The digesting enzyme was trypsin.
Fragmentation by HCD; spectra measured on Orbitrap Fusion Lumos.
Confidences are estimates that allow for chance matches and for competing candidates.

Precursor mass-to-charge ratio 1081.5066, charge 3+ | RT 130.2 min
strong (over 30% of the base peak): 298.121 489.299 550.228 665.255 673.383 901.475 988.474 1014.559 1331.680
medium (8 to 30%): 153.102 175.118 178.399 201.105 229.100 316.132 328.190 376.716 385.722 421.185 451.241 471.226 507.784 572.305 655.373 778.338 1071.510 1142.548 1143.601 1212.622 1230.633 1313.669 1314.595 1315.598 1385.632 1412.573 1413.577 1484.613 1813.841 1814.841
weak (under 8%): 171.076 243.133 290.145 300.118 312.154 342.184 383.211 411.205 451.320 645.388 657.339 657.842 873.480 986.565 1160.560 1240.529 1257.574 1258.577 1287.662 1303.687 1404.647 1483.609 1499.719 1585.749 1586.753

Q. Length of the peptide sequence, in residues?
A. Its length is 27 residues.

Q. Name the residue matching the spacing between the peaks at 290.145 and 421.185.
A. The difference is 131.040, which corresponds to methionine (M), residue mass 131.040.

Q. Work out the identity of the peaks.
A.
175.118: y1
201.105: PM-CO internal
229.100: PM internal
243.133: IE internal
290.145: y2
298.121: SPM-H2O internal
316.132: SPM internal
342.184: PMI internal
421.185: y3
471.226: PMIE internal
489.299: b2
550.228: y4
645.388: a4
655.373: b4-H2O
665.255: y5
673.383: b4
778.338: y6
873.480: a6
901.475: b6
986.565: a7
988.474: y8
1014.559: b7
1071.510: y9-H3PO4
1142.548: y10-H3PO4
1143.601: b8
1212.622: b9-H2O
1230.633: b9
1240.529: y10
1257.574: y11-H3PO4
1258.577: y11-H3PO4 13C
1303.687: a10
1313.669: b10-H2O
1314.595: y12-H3PO4
1315.598: y12-H3PO4 13C
1331.680: b10
1385.632: y13-H3PO4
1412.573: y12
1413.577: y12 13C
1483.609: y13
1484.613: y13 13C
1585.749: y15-H3PO4
1586.753: y15-H3PO4 13C
1813.841: y17-H3PO4
1814.841: y17-H3PO4 13C

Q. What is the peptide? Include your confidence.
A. (+304.21)-PSPSPMIESTPMSIAGDAT(+79.97)PLLDEMDR
Match confidence: very strong

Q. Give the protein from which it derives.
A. Transcription elongation factor SPT6 (SUPT6H, Q7KZ85), residues 1700 to 1726.

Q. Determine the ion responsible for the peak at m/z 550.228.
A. The peak at m/z 550.228 is the ion y4, which here means the last 4 residues (EMDR), charge 1+.